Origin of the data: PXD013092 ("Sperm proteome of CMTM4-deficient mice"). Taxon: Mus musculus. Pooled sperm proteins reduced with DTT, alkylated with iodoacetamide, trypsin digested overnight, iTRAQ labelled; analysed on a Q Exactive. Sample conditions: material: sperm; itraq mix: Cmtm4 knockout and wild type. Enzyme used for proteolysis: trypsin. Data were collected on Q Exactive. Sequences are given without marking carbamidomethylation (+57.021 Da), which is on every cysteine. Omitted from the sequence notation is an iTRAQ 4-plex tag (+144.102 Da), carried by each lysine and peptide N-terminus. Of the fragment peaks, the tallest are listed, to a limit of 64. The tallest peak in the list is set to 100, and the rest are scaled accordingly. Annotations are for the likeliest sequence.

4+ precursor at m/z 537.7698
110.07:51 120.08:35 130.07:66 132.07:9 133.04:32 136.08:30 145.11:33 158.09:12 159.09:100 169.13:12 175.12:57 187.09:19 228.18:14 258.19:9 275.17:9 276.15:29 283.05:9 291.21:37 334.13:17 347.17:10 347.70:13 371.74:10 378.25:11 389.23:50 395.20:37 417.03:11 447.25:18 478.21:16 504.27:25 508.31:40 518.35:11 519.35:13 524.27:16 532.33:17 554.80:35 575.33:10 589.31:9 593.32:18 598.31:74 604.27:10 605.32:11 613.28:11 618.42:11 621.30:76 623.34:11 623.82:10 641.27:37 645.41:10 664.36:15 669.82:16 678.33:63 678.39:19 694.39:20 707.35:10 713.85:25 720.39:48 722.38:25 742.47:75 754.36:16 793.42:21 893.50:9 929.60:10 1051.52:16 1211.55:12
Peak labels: y1 at 175.12, y3 at 395.20, y5 at 621.30, y6 at 893.50, y6^2+ at 447.25, y7^2+ at 504.27, y8^2+ at 554.80, y9^2+ at 598.31, y10^2+ at 678.33, y11^2+ at 713.85, b1 at 276.15, b2 at 389.23, b4 at 722.38, b5 at 793.42, y1-NH3 at 158.09, y5-NH3 at 604.27, y9-H2O^2+ at 589.31, y10-NH3^2+ at 669.82, a3 at 508.31, a4 at 694.39, internal STNK at 575.33, Imm-F at 120.08, Imm-C(cam) at 133.04, Imm-Y at 136.08, Imm-W at 159.09, whole tag at 145.11
Best hit: MLFWACSTNKPEGYR - 99%
Modified residues: only the fixed ones
Bonds covered: 11 of 14
From protein: FAS-associated factor 2 (Faf2, Q3TDN2)
Measured neutral mass: 2147.050 Da
Order not fixed by the main ion series: F3-W4, P11-E12, G13-Y14